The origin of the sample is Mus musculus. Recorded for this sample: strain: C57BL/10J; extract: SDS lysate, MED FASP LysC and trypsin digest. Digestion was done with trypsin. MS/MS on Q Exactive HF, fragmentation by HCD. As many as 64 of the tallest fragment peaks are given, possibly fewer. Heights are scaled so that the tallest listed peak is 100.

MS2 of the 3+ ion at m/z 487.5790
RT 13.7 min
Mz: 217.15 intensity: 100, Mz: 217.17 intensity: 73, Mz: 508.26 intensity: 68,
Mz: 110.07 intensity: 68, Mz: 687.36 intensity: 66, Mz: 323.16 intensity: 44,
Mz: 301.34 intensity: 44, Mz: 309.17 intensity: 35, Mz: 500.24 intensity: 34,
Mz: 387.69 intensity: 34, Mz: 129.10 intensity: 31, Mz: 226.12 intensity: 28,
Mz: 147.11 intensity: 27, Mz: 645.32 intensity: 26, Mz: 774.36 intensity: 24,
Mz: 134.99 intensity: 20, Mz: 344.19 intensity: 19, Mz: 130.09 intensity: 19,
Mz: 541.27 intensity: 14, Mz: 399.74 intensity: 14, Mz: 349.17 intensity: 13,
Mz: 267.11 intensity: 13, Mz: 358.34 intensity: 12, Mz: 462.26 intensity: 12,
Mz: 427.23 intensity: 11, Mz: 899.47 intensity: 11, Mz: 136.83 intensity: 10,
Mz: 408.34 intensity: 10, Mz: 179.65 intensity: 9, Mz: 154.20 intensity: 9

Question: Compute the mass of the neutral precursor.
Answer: From (m/z − 1.00728) × 3 we get 1459.715 Da.

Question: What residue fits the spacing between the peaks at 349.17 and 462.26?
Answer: It works out to 113.09, which fits leucine or isoleucine (L/I) (residue mass 113.08).

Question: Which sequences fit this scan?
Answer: DRVHHEPQLSDK
Probability correct: 0.99
Could also be: none

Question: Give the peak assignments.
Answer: 147.11 is y1 +K, 349.17 is y3 +SD, 462.26 is y4 +L, 687.36 is y6 +PQ, 344.19 is y6(2+), 508.26 is b4, 645.32 is b5 +H, 323.16 is b5(2+), 774.36 is b6 +E, 387.69 is b6(2+), 500.24 is b8(2+) +PQ, 129.10 is y1-H2O, 130.09 is y1-NH3, 226.12 is internal PQ, 267.11 is internal HE, 541.27 is internal PQLSD, 110.07 is imm. H